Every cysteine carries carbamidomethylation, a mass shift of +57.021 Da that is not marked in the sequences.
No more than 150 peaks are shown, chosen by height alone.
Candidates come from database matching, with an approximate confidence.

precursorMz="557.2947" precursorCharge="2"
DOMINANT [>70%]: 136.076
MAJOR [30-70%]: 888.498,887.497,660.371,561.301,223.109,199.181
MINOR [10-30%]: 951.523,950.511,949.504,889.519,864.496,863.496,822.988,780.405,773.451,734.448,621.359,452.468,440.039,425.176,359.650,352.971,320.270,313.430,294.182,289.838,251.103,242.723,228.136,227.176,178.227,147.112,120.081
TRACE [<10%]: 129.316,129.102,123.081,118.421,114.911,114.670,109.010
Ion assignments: 147.112 y1 +K, 294.182 y2 +F, 621.359 y5 +VEV, 734.448 y6 +L, 863.496 y7 +E, 950.511 y8 +S, 251.103 b2 +YS, 129.102 y1-H2O, 223.109 a2, 120.081 F immonium, 136.076 Y immonium
Candidate: YSELVEVFK
How sure: very high, 99%
Close rivals: none
Mods: none | Precursor mass error: -0.5 ppm | Matched intensity: 35% | Cleavages seen: 6 of 8 | From protein: Cytoadherence linked asexual protein, putative (PBANKA_1400600, A0A509APX9) | Order taken from the database: V5-V7

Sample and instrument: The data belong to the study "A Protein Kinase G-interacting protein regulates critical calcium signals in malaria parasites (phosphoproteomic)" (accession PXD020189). Sample organism: Plasmodium berghei ANKA. Recorded for this sample: strain: ANKA. Proteins were proteolysed with trypsin. Instrument: Orbitrap Fusion Lumos.